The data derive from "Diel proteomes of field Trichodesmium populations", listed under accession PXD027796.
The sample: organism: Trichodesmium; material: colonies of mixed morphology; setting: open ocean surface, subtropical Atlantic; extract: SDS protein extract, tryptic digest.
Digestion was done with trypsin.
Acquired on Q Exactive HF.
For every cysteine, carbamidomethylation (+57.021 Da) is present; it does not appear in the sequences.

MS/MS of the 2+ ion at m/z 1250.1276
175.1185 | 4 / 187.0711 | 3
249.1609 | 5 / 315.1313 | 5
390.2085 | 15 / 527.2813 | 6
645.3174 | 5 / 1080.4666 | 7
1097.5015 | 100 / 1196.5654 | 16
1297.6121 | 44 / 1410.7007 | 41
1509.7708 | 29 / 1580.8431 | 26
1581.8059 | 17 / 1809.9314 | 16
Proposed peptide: YLGEQVTQAVITVPAYFNDSQR
ID confidence: 90%
PTMs: none
Molecular formula: C112H171N29O36
Theoretical neutral mass: 2498.2442 Da
Error: -1.4 ppm
Explained intensity: 84%
Order not shown by the fragments: Y1-V6, T7-A9, P14-D19, S20-Q21
Peak labels:
175.1185,y1
187.0711,internal GE
249.1609,a2
315.1313,internal GEQ
390.2085,y3
1080.4666,y9-NH3
1097.5015,y9
1196.5654,y10
1297.6121,y11
1410.7007,y12
1509.7708,y13
1809.9314,y16